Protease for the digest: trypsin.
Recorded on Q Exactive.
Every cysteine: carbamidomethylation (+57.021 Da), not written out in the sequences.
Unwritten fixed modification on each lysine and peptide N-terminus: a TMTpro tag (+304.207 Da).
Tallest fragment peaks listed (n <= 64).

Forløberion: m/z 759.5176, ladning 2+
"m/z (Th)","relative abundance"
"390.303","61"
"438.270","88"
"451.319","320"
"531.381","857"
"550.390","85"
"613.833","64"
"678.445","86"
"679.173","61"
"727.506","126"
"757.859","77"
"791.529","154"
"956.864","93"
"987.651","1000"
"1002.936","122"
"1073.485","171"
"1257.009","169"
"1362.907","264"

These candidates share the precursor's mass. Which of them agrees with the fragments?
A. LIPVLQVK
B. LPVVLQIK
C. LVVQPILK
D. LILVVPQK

Candidate A, LIPVLQVK. How many b and y ions match? 7 for A, 1 for B, 1 for C and 3 for D.

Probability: 0.99
Peak identities:
| m/z | ion |
|---|---|
| 451.32 | y1 |
| 550.39 | y2 |
| 678.45 | y3 |
| 791.53 | y4 |
| 987.65 | y6 |
| 531.38 | b2 |
| 727.51 | b4 |
| 390.30 | a1 |
| 438.27 | int. PVLQ |